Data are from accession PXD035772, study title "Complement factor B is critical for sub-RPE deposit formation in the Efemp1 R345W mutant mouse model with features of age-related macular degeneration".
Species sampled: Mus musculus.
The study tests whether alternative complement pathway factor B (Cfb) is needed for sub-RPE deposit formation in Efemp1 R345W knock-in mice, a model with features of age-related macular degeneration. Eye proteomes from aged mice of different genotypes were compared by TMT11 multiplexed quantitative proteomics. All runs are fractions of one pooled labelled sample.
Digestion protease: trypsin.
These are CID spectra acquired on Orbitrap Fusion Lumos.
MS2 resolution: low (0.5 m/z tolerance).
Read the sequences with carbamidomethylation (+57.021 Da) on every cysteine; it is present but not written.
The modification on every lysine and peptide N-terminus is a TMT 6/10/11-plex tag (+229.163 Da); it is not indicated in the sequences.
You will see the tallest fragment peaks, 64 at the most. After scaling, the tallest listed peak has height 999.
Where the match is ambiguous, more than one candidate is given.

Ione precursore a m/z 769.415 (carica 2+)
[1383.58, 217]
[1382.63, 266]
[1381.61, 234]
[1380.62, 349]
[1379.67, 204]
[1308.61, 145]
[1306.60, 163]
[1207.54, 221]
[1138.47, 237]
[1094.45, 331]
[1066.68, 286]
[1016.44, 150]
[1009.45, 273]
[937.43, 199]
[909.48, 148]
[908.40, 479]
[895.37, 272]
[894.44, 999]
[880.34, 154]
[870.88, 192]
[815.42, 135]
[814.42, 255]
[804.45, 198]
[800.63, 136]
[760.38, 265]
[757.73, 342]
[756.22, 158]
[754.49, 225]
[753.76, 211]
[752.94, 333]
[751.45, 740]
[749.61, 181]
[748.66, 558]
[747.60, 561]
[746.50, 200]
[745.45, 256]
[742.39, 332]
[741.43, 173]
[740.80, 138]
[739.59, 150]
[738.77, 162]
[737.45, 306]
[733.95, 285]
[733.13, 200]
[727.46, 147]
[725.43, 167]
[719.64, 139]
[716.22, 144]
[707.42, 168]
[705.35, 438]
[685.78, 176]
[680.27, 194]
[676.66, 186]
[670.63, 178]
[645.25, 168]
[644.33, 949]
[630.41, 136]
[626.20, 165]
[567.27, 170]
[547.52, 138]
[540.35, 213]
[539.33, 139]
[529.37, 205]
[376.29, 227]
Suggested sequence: GIEDTYWLVGR - 0.99
Theoretical neutral mass: 1536.8139 Da
Explained intensity: 32%
Bonds covered: 8 of 10
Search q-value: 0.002
Protein match: Retinal guanylyl cyclase 1 (Gucy2e, P52785)
Interpreted peaks:
ion	m/z
b3	529.37
b4-H2O or y10 2+	626.20
y5	630.41
b4	644.33
b4 isotope	645.25
b5	745.45
precursor-H2O 2+	760.38
y7	894.44
y7 isotope	895.37
b6	908.40
b6 isotope	909.48
y8	1009.45
b7	1094.45
y9	1138.47
b8	1207.54
b9	1306.60